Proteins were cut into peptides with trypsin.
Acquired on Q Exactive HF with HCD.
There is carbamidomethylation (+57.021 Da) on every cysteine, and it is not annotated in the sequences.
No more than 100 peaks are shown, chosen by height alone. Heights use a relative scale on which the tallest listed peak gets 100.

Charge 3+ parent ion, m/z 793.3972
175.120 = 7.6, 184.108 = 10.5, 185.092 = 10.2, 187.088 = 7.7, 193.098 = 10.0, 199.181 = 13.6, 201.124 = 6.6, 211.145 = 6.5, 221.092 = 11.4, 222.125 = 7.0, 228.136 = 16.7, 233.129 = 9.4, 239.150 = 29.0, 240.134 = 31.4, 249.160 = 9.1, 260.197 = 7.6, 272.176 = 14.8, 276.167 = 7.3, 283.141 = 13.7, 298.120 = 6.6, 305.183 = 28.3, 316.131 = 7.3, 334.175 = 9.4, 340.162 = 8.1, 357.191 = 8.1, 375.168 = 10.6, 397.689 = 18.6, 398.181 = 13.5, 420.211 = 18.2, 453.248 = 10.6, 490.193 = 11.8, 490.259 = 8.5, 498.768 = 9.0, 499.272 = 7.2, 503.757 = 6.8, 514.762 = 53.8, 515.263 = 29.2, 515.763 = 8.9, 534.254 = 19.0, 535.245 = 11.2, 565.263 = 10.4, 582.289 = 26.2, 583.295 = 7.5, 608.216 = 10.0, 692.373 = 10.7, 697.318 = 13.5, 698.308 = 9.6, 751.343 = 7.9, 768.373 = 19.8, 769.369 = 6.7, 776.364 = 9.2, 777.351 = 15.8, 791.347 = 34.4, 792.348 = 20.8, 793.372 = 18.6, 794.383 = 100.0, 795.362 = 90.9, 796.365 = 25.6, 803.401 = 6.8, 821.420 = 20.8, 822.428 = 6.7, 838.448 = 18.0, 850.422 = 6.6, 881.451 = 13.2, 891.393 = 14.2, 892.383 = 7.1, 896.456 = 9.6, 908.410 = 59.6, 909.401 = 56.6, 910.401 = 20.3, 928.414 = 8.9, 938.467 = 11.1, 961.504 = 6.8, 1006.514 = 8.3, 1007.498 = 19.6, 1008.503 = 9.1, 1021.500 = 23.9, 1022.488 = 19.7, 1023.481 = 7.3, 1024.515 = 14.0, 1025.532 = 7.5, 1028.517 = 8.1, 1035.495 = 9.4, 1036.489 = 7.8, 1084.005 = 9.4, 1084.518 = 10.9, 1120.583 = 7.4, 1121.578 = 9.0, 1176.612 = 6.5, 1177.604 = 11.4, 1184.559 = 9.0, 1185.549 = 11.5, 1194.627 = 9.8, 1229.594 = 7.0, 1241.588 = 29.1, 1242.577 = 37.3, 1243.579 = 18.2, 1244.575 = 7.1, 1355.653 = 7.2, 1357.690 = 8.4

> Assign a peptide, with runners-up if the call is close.
QKPGQGLEWIGYINPYNDGTK
Conf.: 99%

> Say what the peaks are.
239.15 = b2-H2O | 240.13 = b2-NH3 | 283.14 = int(PGQ) | 305.18 = y3 | 334.18 = int(IGY) | 340.16 = y6-H2O++ | 357.19 = int(WIG) | 375.17 = int(NPY) | 397.69 = y7++ | 420.21 = y4 | 453.25 = int(PGQGL) | 490.19 = int(PYND) | 503.76 = b9-H2O++ | 534.25 = y5 | 582.29 = int(PGQGLE) | 583.30 = int(PGQGLE) M+1 | 692.37 = b7-NH3 | 697.32 = y6 | 776.36 = y7-H2O | 777.35 = y7-NH3 | 821.42 = b8-NH3 | 822.43 = b8-NH3 M+1 | 838.45 = b8 | 891.39 = y8-NH3 | 908.41 = y8 | 1006.51 = b9-H2O | 1007.50 = b9-NH3 | 1008.50 = b9-NH3 M+1 | 1021.50 = y9 | 1024.52 = b9 | 1028.52 = b18-H2O++ | 1120.58 = b10-NH3 | 1121.58 = b10-NH3 M+1 | 1176.61 = b11-H2O | 1177.60 = b11-NH3 | 1184.56 = y10 | 1194.63 = b11 | 1241.59 = y11 | 1357.69 = b12

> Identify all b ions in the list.
b8, b9, b11 and b12.

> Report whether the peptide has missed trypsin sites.
It has none.

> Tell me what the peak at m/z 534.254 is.
The identity of the m/z 534.254 peak is y5: the last 5 residues (NDGTK), charge 1+.

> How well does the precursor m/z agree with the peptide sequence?
Expected m/z 793.3974; deviation -0.2 ppm.